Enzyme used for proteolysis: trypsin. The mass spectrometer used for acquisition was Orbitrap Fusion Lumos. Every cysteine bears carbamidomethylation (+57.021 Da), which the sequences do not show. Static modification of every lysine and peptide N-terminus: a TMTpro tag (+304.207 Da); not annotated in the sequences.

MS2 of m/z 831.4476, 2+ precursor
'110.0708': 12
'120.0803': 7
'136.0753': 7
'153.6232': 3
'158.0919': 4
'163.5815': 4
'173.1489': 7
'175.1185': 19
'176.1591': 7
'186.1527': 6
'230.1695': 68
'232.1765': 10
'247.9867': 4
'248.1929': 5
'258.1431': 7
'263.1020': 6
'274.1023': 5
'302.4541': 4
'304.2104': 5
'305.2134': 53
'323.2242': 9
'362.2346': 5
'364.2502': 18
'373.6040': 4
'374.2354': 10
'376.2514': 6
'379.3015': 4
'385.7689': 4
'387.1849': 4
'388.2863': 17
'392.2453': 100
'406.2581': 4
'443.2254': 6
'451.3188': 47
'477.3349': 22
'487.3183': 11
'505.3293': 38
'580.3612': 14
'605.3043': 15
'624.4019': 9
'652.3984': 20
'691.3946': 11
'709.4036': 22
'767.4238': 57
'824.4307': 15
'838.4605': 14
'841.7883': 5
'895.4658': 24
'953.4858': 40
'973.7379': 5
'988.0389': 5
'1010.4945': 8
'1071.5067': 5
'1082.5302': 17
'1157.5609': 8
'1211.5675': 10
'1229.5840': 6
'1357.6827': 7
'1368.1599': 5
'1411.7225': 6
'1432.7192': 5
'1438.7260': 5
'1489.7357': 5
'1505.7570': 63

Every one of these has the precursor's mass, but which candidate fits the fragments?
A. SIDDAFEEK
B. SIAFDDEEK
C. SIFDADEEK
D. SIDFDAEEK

Choice C (SIFDADEEK). Matches among the b and y ions: 9 for A, 11 for B, 15 for C and 11 for D.

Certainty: confident
Annotated peaks:
451.3188	y1 +K
580.3612	y2 +E
709.4036	y3 +E
824.4307	y4 +D
895.4658	y5 +A
1010.4945	y6 +D
1157.5609	y7 +F
392.2453	b1 +S
505.3293	b2 +I
652.3984	b3 +F
767.4238	b4 +D
838.4605	b5 +A
953.4858	b6 +D
1082.5302	b7 +E
1211.5675	b8 +E
691.3946	y3-H2O
487.3183	b2-H2O
364.2502	a1
477.3349	a2
624.4019	a3
263.1020	int(FD)
120.0803	immonium F
305.2134	tag ion